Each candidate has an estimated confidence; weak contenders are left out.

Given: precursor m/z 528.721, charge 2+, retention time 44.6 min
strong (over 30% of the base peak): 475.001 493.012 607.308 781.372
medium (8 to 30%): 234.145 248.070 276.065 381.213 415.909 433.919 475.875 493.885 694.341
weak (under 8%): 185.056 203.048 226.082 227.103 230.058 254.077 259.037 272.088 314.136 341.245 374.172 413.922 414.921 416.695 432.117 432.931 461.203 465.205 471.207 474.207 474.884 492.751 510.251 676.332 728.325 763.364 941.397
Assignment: N[Deamidated]C[Carbamidomethyl]SSPEFSK (0.99)
Modifications: deamidation on N1 and carbamidomethylation on C2
Elemental formula: C43H65N11O18S
Theoretical neutral mass: 1055.4230 Da
Bonds covered: 7 of 8
Protein: Copine-1 (CPNE1, Q99829)
Residues: 52-60
Species: Homo sapiens
Neutral mass: 1055.427 Da
Order not shown by the fragments: S8-K9
Labelled peaks: y2 = 234.15, y3 = 381.21, y4 = 510.25, y5 = 607.31, y6 = 694.34, y7 = 781.37, y8 = 941.40, y8²⁺ = 471.21, b2 = 276.07, y6-H2O = 676.33, y7-H2O = 763.36, b2-NH3 = 259.04, b4-H2O = 432.12, a2 = 248.07, PE internal = 227.10, SPE internal = 314.14, PEF internal = 374.17, SPEF internal = 461.20

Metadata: The biological source of the sample is Homo sapiens. The sample: run type: fraction series; material: cell lysate tryptic digest; method: 2D SCX-RP UHPLC-MS/MS, long gradients; fraction: SCX 5 mM salt step. Cleaved with trypsin. Which fragmentation method? HCD.